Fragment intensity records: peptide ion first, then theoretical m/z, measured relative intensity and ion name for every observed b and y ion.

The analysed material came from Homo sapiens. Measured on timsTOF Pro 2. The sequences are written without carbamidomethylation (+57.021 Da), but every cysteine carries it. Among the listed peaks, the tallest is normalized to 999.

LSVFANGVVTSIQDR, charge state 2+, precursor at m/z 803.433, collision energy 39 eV
418.204	460	y3
518.297	937	b5
531.289	999	y4
618.321	795	y5
689.362	369	b7
719.368	551	y6
818.437	517	y7
917.505	636	y8
974.527	534	y9
1088.569	630	y10
1159.607	551	y11
1306.675	738	y12
1405.743	454	y13
1431.748	556	b14

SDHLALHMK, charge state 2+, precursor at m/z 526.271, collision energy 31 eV
278.153	669	y2
340.125	999	b3
599.333	451	y5
637.330	44	b6
712.417	446	y6
774.389	344	b7
905.430	640	b8

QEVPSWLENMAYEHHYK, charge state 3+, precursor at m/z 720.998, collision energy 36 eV
258.108	427	b2
310.176	387	y2
357.172	31	y5^2
357.177	888	b3
447.235	458	y3
454.230	393	b4
474.222	353	y7^2
584.294	108	y4
596.764	446	y9^2
713.337	522	y5
717.827	519	y11^2
727.341	246	b6
810.867	559	y12^2
840.425	209	b7
854.383	338	y13^2
876.400	274	y6
902.909	999	y14^2
947.437	353	y7
952.443	403	y15^2
969.468	227	b8
1078.478	317	y8
1192.520	390	y9
1321.563	338	y10

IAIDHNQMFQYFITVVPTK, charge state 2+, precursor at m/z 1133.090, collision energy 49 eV
345.213	999	y3
444.282	993	y4
644.398	462	y6
664.341	562	b6
792.400	343	b7
923.440	612	b8
1070.509	531	b9
1198.567	306	b10
1342.741	169	y11

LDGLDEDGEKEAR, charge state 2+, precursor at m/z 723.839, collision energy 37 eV
229.118	804	b2
246.156	425	y2
286.140	684	b3
375.199	644	y3
503.294	425	y4
514.251	385	b5
643.293	440	b6
689.358	999	y6
758.320	440	b7
804.385	634	y7
933.427	579	y8
944.384	589	b9
1048.454	879	y9
1201.522	225	b11
1218.560	569	y11
1272.559	365	b12

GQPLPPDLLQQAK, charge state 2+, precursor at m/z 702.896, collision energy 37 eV
396.224	621	b4
912.515	378	y8
1009.568	999	y9
1122.652	578	y10
1219.704	314	y11

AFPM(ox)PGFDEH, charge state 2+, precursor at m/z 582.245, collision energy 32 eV
285.119	465	y2
547.215	412	y4
701.289	999	y6
848.324	259	y7
945.377	621	y8

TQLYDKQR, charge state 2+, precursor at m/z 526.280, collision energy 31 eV
431.272	698	y3
546.299	999	y4
709.363	568	y5
822.447	630	y6
950.505	443	y7